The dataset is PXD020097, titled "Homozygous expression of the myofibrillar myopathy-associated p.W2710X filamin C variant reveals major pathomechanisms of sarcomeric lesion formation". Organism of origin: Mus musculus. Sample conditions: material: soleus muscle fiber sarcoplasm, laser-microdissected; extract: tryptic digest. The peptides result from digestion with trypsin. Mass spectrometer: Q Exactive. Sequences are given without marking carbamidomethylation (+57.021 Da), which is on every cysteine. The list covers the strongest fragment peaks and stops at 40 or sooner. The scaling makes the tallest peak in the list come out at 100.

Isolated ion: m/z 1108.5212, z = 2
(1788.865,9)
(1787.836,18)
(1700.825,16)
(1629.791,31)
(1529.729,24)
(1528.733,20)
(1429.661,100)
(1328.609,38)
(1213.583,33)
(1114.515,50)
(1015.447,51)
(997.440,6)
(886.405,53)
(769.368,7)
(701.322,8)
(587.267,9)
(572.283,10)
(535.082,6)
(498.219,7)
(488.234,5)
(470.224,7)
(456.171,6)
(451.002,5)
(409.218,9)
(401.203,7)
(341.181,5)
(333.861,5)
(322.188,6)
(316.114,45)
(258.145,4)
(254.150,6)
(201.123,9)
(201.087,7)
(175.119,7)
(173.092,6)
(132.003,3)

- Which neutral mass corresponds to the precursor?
  2215.028 Da, where the mass equals 2 times (m/z − 1.00728).

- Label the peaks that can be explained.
  1429.661: y12; 886.405: y7; 1015.447: y8; 1114.515: y9; 316.114: b3; 1328.609: y11; 1213.583: y10; 1529.729: y13 iso1; 1528.733: y13; 1787.836: y16; 1700.825: y15; 572.283: y4; 409.218: y3; 201.123: int. LS; 587.267: b6; 701.322: y5; 498.219: b5-H2O; 175.119: y1; 769.368: b8-H2O; 201.087: b2; 997.440: y8-H2O; 173.092: a2; 322.188: y2

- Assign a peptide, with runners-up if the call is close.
  AEDLSATVTDVVEGQEYSFR
Certainty: 0.99

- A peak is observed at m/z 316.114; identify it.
  The peak at m/z 316.114 comes from b3, that is, the first 3 residues (AED), charge 1+.

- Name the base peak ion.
  Peak at m/z 1429.661, assigned y12: the last 12 residues (TDVVEGQEYSFR), charge 1+.